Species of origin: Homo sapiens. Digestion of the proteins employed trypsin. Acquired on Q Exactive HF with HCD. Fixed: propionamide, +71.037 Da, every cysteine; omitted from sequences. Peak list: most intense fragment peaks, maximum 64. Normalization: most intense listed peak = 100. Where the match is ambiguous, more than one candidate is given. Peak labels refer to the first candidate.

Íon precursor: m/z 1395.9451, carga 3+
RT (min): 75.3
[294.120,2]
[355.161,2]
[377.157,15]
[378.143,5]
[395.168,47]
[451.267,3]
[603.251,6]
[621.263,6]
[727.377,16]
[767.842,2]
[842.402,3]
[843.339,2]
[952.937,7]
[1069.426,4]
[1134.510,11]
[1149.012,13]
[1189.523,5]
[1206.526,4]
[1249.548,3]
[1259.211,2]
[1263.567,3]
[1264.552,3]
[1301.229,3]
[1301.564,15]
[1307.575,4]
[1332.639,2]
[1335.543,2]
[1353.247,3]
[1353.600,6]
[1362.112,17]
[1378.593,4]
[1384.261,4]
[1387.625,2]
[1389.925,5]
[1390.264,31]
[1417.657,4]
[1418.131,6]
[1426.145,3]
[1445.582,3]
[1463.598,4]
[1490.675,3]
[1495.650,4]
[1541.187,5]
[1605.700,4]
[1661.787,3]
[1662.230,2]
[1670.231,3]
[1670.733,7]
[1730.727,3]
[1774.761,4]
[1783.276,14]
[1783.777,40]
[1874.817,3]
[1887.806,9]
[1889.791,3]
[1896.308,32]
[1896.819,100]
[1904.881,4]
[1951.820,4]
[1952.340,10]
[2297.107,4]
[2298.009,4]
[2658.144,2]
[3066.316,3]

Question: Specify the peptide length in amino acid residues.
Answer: The peptide is 33 residues long.

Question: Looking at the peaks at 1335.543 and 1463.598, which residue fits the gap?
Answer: The observed gap, 128.055, agrees with the residue mass of glutamine (Q), 128.059.

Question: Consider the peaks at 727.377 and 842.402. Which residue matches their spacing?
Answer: Observed 115.025, residue mass 115.027, matched to aspartate (D).

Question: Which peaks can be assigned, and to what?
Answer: internal QPE at 355.161 | b3-H2O at 377.157 | b3-NH3 at 378.143 | b3 at 395.168 | y3 at 451.267 | b5-H2O at 603.251 | b5 at 621.263 | y5 at 727.377 | y11++ at 767.842 | y6 at 842.402 | y14++ at 952.937 | y8 at 1134.510 | y17++ at 1149.012 | y18++ at 1206.526 | y9 at 1249.548 | y30+++ at 1264.552 | b11 at 1335.543 | y21-NH3++ at 1353.600 | y21++ at 1362.112 | y10 at 1378.593 | precursor-H2O+++ at 1389.925 | precursor-NH3+++ at 1390.264 | y22++ at 1426.145 | b12-H2O at 1445.582 | b12 at 1463.598 | y23++ at 1490.675 | y24++ at 1541.187 | y25++ at 1605.700 | y26++ at 1670.231 | y26++ M+1 at 1670.733 | b15 at 1774.761 | y28++ at 1783.276 | y28++ M+1 at 1783.777 | y14-NH3 at 1887.806 | b16 at 1889.791 | y30++ at 1896.308 | y30++ M+1 at 1896.819 | y14 at 1904.881 | y31-NH3++ at 1951.820

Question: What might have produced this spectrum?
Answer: EHQPEPEEETEQPTLDYNDQIEREDYEDFEYIR
ID confidence: 99%